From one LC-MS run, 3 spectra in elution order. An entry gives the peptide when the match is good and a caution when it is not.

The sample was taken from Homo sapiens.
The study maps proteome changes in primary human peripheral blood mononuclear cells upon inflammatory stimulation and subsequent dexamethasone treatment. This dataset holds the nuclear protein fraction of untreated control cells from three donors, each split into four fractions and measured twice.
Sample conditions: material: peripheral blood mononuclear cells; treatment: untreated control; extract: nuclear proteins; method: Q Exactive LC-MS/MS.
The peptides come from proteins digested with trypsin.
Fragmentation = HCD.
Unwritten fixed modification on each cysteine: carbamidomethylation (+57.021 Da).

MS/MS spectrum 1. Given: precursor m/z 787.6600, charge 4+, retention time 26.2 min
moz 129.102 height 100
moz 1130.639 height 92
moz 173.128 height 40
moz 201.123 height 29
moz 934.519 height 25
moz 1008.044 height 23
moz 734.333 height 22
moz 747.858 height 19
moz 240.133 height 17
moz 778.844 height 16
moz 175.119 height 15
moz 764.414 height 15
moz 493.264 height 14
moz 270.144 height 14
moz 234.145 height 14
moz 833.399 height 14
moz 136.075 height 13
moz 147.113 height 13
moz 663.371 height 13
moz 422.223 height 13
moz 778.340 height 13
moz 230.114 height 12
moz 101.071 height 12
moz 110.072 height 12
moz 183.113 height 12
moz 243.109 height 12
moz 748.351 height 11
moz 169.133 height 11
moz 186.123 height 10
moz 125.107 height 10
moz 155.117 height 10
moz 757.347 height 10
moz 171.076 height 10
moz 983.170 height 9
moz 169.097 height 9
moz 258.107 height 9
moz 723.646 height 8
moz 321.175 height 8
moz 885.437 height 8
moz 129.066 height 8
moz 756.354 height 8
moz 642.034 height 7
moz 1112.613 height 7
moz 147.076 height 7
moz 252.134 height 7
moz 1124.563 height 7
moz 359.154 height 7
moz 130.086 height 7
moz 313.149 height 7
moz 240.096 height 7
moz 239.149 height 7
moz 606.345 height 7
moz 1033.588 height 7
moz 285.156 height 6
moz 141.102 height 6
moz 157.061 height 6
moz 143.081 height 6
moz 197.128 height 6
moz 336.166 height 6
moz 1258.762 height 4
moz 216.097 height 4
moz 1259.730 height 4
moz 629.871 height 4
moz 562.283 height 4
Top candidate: LSSTTQN[Deamidated]NTGKPATSSANQKPVGLTGLATSSK, 30%; else LSSTTQNN[Deamidated]TGKPATSSANQKPVGLTGLATSSK, 30%; else LSSTTQ[Deamidated]NNTGKPATSSANQKPVGLTGLATSSK, 15%; else LSSTTQNNTGKPATSSANQKPVGLTGLATSSK selected as M+1, 10%
Annotated peaks (first sequence): 101.071 [imm. Q], 129.102 [y1-H2O], 130.086 [y1-NH3], 141.102 [internal PA-CO], 147.113 [y1], 169.097 [internal PA], 169.133 [internal PV-CO], 173.128 [a2], 183.113 [b2-H2O], 186.123 [internal GK], 197.128 [internal PV], 201.123 [b2], 216.097 [internal NT], 230.114 [internal TQ], 234.145 [y2], 243.109 [internal NQ], 270.144 [b3-H2O], 321.175 [y3], 422.223 [y4], 493.264 [y5], 606.345 [y6], 629.871 [y13++], 663.371 [y7], 764.414 [y8], 934.519 [y10], 983.170 [y30+++], 1008.044 [y21++], 1033.588 [y11], 1130.639 [y12]

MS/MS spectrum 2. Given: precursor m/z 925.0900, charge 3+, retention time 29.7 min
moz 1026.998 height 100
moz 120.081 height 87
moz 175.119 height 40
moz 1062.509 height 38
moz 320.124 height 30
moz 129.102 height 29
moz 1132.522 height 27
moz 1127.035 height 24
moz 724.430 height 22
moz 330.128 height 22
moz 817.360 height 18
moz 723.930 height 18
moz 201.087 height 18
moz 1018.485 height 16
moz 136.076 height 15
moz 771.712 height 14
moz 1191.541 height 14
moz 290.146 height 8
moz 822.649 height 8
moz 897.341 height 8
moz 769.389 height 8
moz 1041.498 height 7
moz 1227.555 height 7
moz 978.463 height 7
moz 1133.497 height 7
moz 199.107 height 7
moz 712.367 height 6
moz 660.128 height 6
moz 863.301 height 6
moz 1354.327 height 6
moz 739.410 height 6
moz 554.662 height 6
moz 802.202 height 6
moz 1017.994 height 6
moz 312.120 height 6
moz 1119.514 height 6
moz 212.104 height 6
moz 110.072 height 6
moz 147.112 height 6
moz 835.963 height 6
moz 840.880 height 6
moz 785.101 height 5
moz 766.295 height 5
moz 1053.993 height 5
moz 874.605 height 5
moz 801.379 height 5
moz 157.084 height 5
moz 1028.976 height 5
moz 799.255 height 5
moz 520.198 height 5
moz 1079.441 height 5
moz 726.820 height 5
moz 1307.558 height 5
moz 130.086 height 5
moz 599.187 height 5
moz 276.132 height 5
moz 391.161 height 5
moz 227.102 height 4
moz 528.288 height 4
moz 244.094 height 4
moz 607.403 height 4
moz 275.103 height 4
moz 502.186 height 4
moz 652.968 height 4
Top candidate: DGFAEEAPSTSRGPGGSQGSQGPSPQGAR selected as M+1, 90%
Calculated mass: 2771.2495 Da
Matched intensity: 58%
Order taken from the database: D1-F3, S9-Q18, G19-Q21, P23-S24, P25-A28
Annotated peaks: 120.081 [imm. F], 175.119 [y1], 201.087 [internal AE], 212.104 [internal GPG], 276.132 [internal GFA], 312.120 [internal AEE-H2O], 320.124 [b3], 330.128 [internal AEE], 391.161 [b4], 502.186 [b5-H2O], 520.198 [b5], 528.288 [y5], 712.367 [y7], 769.389 [y8], 978.463 [y21++], 1017.994 [y22-H2O++], 1018.485 [y22-NH3++], 1026.998 [y22++], 1041.498 [y11], 1053.993 [y23-NH3++], 1062.509 [y23++], 1127.035 [y24++], 1191.541 [y25++]

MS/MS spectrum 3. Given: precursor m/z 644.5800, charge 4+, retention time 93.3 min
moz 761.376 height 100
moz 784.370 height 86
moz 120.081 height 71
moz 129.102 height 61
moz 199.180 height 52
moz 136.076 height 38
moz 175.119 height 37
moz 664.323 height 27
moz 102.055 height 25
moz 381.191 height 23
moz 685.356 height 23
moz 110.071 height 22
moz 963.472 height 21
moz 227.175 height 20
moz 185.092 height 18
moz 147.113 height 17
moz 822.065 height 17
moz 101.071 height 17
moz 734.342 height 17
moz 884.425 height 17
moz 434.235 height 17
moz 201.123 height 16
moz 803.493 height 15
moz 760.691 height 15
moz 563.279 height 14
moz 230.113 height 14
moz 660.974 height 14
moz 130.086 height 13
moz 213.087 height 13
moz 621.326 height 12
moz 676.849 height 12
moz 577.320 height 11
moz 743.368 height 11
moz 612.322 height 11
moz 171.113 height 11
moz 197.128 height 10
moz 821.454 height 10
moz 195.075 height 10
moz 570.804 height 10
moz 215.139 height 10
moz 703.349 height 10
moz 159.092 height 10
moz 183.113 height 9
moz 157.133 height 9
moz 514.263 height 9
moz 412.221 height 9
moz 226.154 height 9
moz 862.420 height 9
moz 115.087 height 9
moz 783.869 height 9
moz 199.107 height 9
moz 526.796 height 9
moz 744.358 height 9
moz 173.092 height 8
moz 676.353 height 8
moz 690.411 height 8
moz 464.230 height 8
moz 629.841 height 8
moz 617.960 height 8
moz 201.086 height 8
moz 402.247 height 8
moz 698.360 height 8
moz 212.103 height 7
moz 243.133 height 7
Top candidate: KPDAKPENFITQIETTPTETASR selected as M+1, 90%
Calculated mass: 2573.2973 Da
Matched intensity: 42%
Order taken from the database: K1-P2, D3-A4, K5-F9, I13-E14, T20-S22
Annotated peaks: 101.071 [imm. Q], 102.055 [imm. E], 120.081 [imm. F], 175.119 [y1], 226.154 [b2], 381.191 [y7++], 412.221 [b4], 434.235 [y4], 514.263 [b9++], 563.279 [y5], 570.804 [b10++], 612.322 [b11-H2O++], 621.326 [b11++], 664.323 [y6], 676.353 [b12-H2O++], 676.849 [b12-NH3++], 685.356 [b12++], 743.368 [y7-H2O], 744.358 [y7-NH3], 761.376 [y7], 862.420 [y8], 963.472 [y9]